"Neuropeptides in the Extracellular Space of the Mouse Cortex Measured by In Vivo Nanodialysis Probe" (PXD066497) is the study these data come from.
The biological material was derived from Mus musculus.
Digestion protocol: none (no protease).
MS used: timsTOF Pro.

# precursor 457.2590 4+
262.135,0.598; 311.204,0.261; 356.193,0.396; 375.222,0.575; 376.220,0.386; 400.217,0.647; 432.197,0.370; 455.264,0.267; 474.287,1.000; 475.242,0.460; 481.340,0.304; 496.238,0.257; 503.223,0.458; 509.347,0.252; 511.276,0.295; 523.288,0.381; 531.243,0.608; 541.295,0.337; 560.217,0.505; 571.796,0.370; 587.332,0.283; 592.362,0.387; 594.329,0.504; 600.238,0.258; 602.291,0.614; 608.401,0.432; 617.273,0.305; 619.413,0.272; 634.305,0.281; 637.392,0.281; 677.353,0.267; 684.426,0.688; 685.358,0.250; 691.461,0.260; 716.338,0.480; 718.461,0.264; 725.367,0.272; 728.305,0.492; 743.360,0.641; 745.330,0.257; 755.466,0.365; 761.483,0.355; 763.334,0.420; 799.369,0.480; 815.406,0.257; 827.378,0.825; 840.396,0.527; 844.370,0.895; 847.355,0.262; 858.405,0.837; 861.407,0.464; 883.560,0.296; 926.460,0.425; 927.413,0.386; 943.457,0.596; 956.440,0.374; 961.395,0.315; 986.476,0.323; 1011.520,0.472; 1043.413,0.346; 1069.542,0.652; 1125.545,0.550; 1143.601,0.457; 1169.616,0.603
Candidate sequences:
1) VGKDMANQVKAPLVLKD | near certain
Formula: C80H140N22O24S
Precursor mass error: -3.4 ppm
Backbone bonds with an ion: 9 of 16
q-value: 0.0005
From protein: Parkinson disease protein 7 homolog (Park7, Q99LX0)
Residues: 173-189
Stretches of unproven order: V1-D4, M5-A6, Q8-V9, P12-L13, K16-D17
Matched peaks: y4 at 474.287 | b8-NH3 at 827.378 | y6 at 684.426 | b4 at 400.217 | b6 at 602.291 | y2 at 262.135 | b9 at 943.457 | y3 at 375.222 | b11-NH3 at 1125.545 | b7 at 716.338 | b11^2 at 571.796 | y7 at 755.466 | y8 at 883.560